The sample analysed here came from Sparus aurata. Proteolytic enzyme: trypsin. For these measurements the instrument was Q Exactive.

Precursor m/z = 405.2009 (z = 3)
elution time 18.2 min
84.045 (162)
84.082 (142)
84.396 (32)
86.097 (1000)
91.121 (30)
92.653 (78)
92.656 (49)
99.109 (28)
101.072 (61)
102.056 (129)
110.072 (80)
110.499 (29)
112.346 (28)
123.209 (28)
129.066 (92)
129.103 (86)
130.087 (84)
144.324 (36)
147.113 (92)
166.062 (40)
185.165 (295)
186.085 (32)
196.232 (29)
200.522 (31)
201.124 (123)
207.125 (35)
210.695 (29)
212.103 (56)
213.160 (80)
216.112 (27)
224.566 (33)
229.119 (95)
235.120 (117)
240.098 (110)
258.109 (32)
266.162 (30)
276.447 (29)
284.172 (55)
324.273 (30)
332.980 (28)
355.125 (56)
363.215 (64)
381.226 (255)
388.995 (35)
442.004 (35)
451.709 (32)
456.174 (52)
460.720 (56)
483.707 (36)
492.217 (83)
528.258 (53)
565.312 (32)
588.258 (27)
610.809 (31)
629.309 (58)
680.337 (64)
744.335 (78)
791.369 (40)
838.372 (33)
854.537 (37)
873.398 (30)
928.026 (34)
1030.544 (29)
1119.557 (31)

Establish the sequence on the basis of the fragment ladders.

The neutral mass is 1212.581 Da for the 3+ precursor at m/z 405.2009.

y ions: C-terminus first, starting mass water plus a proton (19.018):
y1 147.113: +128.095 = K
y2 284.172: +137.059 = H
y3 381.226: +97.054 = P
y4 528.258: +147.032 = M(+15.99)
y5 629.309: +101.051 = T
y6 744.335: +115.026 = D
Spacing between the final y ion and MH+: 469.25 = a gap, not read here

Putting the steps together: [gap 469.25]DTM(+15.99)PHK. This is not a full sequence.

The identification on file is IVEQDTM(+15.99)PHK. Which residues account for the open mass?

IVEQ accounts for the 469.25 gap (calc. 469.254).
Total: 1212.581 Da calculated, 1212.581 Da from the precursor.

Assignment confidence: very strong, 99%
Matched peaks:
imm. E-H2O: 84.045
imm. K-NH3: 84.082
imm. L/I: 86.097
imm. Q: 101.072
imm. E: 102.056
imm. H: 110.072
y1-H2O: 129.103
y1-NH3: 130.087
y1: 147.113
a2: 185.165
VE-CO internal: 201.124
PH-CO internal: 207.125
b2: 213.160
VE internal: 229.119
PH internal: 235.120
EQ-H2O internal: 240.098
EQ internal: 258.109
y2-H2O: 266.162
y2: 284.172
y3-H2O: 363.215
y3: 381.226
y8-H2O(2+): 492.217
y4: 528.258
y5-CH4SO: 565.312
y5: 629.309
y6-CH4SO: 680.337
y6: 744.335